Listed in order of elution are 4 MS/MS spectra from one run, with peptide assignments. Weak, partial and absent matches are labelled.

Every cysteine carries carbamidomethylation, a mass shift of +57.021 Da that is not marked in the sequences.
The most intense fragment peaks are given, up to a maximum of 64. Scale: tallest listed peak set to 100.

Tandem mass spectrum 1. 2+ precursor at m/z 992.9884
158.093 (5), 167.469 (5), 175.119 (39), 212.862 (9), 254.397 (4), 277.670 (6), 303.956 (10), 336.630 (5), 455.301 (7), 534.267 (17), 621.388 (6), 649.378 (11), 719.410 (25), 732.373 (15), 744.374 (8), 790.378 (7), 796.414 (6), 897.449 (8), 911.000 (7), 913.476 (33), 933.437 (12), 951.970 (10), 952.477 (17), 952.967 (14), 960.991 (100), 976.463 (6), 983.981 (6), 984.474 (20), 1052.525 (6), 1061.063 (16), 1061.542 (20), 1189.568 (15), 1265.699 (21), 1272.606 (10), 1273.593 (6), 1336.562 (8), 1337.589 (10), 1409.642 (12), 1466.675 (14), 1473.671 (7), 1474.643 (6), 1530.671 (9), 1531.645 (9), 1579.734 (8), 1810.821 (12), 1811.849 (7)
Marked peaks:
175.119 → y1
534.267 → y4
732.373 → y6
933.437 → y9
1189.568 → y11
1473.671 → y13
1530.671 → y14
455.301 → b4
649.378 → b6
796.414 → b7
1052.525 → b9
1810.821 → b17
158.093 → y1-NH3
1466.675 → y14-CH4SO
621.388 → a6
960.991 → precursor-CH4SO++
983.981 → precursor-H2O++
984.474 → precursor-NH3++
Suggested sequence: KNVLGHM(+15.99)QQGGSPTPFDR
Est. probability: 90%
Competing matches: none found
Calculated mass: 1983.9585 Da
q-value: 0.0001

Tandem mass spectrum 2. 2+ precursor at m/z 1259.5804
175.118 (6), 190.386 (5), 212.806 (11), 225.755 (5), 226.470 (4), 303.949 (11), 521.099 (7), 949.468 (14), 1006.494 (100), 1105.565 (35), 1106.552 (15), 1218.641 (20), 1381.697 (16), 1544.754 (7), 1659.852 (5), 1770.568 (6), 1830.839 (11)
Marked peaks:
175.118 → y1
949.468 → y8
1006.494 → y9
1105.565 → y10
1218.641 → y11
1381.697 → y12
1544.754 → y13
1830.839 → y16
Suggested sequence: VTGDEWGDNYYLVGPYTEQGVR
Est. probability: 90%
Competing matches: none found
Calculated mass: 2517.1448 Da
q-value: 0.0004

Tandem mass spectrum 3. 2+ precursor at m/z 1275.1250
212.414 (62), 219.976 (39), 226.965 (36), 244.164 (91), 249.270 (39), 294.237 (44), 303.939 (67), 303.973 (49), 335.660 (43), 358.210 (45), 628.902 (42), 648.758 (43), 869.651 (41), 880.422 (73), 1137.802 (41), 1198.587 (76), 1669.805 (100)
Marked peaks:
244.164 → y2
358.210 → y3
1198.587 → y11
1669.805 → y15
880.422 → b8
Suggested sequence: TPGTWSHITEQIGMFSFTGLNPK
Est. probability: 60%
Competing matches: other 40%

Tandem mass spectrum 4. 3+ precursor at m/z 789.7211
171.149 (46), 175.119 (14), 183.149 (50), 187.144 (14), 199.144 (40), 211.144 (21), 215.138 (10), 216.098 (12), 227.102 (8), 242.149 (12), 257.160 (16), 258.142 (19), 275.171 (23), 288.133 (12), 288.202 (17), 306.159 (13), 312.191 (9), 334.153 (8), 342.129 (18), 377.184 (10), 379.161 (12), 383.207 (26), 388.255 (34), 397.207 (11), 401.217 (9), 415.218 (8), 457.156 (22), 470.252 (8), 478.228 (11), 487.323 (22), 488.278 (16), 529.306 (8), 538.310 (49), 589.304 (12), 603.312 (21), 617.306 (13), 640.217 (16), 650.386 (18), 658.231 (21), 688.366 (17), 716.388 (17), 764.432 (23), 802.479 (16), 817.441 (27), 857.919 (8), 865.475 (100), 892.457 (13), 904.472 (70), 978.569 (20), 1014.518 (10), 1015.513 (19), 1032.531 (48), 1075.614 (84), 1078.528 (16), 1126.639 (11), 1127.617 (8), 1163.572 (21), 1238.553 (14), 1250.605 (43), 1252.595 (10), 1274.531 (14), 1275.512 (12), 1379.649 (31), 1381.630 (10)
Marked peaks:
275.171 → y2
388.255 → y3
487.323 → y4
650.386 → y5
764.432 → y6
865.475 → y7
978.569 → y8
1075.614 → y9
538.310 → y9++
215.138 → b2
401.217 → b3
257.160 → y2-H2O
258.142 → y2-NH3
529.306 → y9-H2O++
857.919 → y16-H2O++
383.207 → b3-H2O
617.306 → b5-H2O
1274.531 → b12-H2O
187.144 → a2
312.191 → int(PIT)
342.129 → int(PED)
377.184 → int(NYV)
379.161 → int(TNY)
457.156 → int(PEDD)
478.228 → int(TNYV)
688.366 → int(PITNYV)
Suggested sequence: LTWFSPEDDGGSPITNYVIQK
Est. probability: 99%
Competing matches: none found
Calculated mass: 2366.1430 Da
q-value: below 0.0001
Likely also present: VVESMQSTLDAEIR [z=2] - y1 175.119, b2 199.144, y2 288.202, b4 415.218, y5 603.312, y6 716.388, y7 817.441, y8 904.472, y9 1032.531, y10 1163.572, y11 1250.605, y12 1379.649

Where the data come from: Species sampled: Mus musculus. The proteins were cleaved with trypsin. Instrument: Q Exactive HF; fragmentation: HCD.